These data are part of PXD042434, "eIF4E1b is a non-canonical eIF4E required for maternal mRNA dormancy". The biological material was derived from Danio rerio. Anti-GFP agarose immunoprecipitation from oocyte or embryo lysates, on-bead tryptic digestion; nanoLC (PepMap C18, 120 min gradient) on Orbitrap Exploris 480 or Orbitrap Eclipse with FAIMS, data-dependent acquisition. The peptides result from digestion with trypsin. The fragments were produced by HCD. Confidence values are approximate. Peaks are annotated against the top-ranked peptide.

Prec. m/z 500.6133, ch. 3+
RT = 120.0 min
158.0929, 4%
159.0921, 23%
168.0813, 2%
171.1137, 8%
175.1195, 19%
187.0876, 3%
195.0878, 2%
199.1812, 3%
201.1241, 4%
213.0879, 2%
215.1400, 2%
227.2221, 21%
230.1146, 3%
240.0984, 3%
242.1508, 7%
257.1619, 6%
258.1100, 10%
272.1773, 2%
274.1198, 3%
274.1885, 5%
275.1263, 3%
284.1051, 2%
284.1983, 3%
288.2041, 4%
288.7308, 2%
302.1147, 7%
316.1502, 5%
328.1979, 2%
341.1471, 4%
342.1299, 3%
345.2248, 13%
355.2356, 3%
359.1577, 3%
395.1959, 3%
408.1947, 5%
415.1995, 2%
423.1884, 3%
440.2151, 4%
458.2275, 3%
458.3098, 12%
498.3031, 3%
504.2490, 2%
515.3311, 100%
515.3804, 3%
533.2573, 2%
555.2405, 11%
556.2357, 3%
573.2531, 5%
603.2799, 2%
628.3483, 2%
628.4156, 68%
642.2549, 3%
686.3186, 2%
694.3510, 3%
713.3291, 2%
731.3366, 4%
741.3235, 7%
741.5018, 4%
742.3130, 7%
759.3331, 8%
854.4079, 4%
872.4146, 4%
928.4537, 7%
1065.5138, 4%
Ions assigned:
175.1195 y1
274.1885 y2
345.2248 y3
458.3098 y4
515.3311 y5
628.4156 y6
741.5018 y7
258.1100 b2
359.1577 b3
458.2275 b4
573.2531 b5
759.3331 b6
872.4146 b7
158.0929 y1-17
257.1619 y2-17
328.1979 y3-17
498.3031 y5-17
240.0984 b2-18
341.1471 b3-18
342.1299 b3-17
440.2151 b4-18
555.2405 b5-18
741.3235 b6-18
742.3130 b6-17
854.4079 b7-18
230.1146 a2
731.3366 a6
171.1137 LG internal
201.1241 TV internal
242.1508 GLA internal
274.1198 DW-28 internal
284.1983 LLG internal
302.1147 DW internal
316.1502 TVD internal
355.2356 LGLA internal
415.1995 DWL internal
159.0921 imm. W
Call: QETVDWLLGLAVR
Match confidence: 99%
Modifications: none
Neutral mass: 1498.818 Da